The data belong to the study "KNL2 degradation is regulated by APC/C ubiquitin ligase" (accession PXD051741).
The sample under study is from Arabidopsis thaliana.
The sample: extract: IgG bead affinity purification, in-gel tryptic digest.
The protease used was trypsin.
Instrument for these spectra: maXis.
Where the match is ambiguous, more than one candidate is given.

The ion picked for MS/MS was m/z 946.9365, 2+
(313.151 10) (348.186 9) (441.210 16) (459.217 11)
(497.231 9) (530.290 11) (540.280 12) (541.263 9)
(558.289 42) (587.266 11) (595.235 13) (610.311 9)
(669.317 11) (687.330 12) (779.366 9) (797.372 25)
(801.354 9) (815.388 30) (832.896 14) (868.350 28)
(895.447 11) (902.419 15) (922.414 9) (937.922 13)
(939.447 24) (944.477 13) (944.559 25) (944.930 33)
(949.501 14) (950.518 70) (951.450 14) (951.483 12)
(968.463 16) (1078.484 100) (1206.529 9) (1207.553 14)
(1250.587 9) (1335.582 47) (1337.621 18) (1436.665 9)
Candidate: TQTQVEQPLC[+57.0215]LEC[+57.0215]MR
Certainty: 0.90
Mods: carbamidomethylation on C10 and carbamidomethylation on C13
Calculated monoisotopic mass: 1891.8590 Da
Order not shown by the fragments: T1-Q4, P8-L9, C10-L11, E12-R15
Interpreted peaks: y4+ = 595.235, y6+ +C[+57.0215]L = 868.350, y8+ +PL = 1078.484, y9+ +Q = 1206.529, y10+ +E = 1335.582, b4+ = 459.217, b5+ +V = 558.289, b6+ +E = 687.330, b7+ +Q = 815.388, b3-H2O+ = 313.151, b4-H2O+ = 441.210, b5-H2O+ = 540.280, b5-NH3+ = 541.263, b6-H2O+ = 669.317, b7-H2O+ = 797.372, a5+ = 530.290, p-H2O++ = 937.922